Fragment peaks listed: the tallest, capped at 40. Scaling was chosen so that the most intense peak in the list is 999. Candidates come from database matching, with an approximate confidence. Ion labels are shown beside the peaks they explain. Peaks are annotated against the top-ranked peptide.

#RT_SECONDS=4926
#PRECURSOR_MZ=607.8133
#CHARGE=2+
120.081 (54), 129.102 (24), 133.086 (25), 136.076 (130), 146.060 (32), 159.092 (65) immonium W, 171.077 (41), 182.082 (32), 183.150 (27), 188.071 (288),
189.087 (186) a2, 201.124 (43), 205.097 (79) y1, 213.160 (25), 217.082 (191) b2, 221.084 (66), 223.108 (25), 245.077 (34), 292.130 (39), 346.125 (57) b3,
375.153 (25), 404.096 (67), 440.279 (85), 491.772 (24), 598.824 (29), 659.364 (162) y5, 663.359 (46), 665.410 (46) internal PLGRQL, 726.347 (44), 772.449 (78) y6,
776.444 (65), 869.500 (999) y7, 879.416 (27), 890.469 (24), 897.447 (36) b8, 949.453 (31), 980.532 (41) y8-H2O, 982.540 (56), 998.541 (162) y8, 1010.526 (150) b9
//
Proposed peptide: SEEPLGRQLW - firm, 99%
Monoisotopic mass: 1213.6091 Da
Bond coverage: 6 of 9
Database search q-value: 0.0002
Species: Homo sapiens
Observed mass: 1213.612 Da
Stretches of unproven order: S1-E2, G6-Q8

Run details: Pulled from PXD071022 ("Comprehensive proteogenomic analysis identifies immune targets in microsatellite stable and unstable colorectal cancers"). Species sampled: Homo sapiens. Experimental condition: material: primary tumor tissue (large intestine); clinical group: colorectal adenocarcinoma; extract: HLA class I peptides (W6/32 immunoprecipitation). A protease was not used on the sample before the peptides were measured. Acquisition was done on Orbitrap Ascend.